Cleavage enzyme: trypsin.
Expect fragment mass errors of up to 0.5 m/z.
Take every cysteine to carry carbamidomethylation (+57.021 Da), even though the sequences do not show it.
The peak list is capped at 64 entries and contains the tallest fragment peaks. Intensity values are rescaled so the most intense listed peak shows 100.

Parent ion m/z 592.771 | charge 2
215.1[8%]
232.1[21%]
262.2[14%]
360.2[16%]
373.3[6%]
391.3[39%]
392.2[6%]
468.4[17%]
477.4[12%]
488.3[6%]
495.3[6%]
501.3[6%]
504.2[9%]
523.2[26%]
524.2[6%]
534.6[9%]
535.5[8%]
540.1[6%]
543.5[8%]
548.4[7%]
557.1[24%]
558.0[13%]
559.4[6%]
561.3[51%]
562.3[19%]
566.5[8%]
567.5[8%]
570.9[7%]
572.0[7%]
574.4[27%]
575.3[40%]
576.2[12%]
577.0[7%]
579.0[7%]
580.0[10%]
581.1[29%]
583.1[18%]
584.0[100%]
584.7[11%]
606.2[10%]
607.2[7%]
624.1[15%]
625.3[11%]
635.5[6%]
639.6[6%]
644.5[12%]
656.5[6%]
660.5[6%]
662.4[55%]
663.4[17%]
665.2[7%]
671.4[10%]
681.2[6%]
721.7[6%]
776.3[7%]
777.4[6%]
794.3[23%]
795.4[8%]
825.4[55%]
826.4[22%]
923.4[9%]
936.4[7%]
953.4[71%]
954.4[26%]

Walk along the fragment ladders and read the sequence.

The precursor at m/z 592.771 with charge 2+ has a neutral mass of 1183.527 Da.

The y-ion series, read from the C-terminus, with a start of 19.018 (water plus a proton):
y2 262.2: +243.2 = perhaps D + K/Q, or E + N, or G + W, or R + S (order unknown)
y3 391.3: +129.1 = E
y4 504.2: +112.9 = L/I
y5 561.3: +57.1 = G
y6 662.4: +101.1 = T
y7 825.4: +163.0 = Y
y8 953.4: +128.0 = K/Q
Whole peptide (MH+) minus the last y ion: 231.1 = perhaps A + C(+57.02) (order unknown)

For the b series, read from the N-terminus and start from a proton (1.007):
b2 232.1: +231.1 = perhaps A + C(+57.02) (order unknown)
b3 360.2: +128.1 = K/Q
b4 523.2: +163.0 = Y
b5 624.1: +100.9 = T
b6 681.2: +57.1 = G
b7 794.3: +113.1 = L/I
b8 923.4: +129.1 = E
From the final b ion to the full peptide (MH+, water subtracted): 243.1 = perhaps D + K/Q, or E + N, or G + W, or R + S (order unknown)

Reading, N- to C-terminus: (231.1 Da)(K/Q)YTGLE(243.2 Da) (unresolved stretches are given as masses). Leu and Ile weigh the same, so both are written L.

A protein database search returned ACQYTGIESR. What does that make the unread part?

231.1 Da is AC(cam), whose residues add up to 231.068.
243.2 Da is SR, whose residues add up to 243.133.
Whole peptide: calculated 1183.529 Da, measured 1183.527.

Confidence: firm
Ions assigned: b2-NH3 (215.1); b2 (232.1); y2 (262.2); b3 (360.2); y3 (391.3); y3 isotope (392.2); y8²⁺ (477.4); a4 (495.3); y4 (504.2); b4 (523.2); b4 isotope (524.2); y5 (561.3); y5 isotope (562.3); p-H2O²⁺ (584.0); b5-H2O (606.2); b5 (624.1); y6 (662.4); y6 isotope (663.4); b6 (681.2); b7-H2O (776.3); b7 (794.3); b7 isotope (795.4); y7 (825.4); y7 isotope (826.4); b8 (923.4); y8-NH3 (936.4); y8 (953.4); y8 isotope (954.4)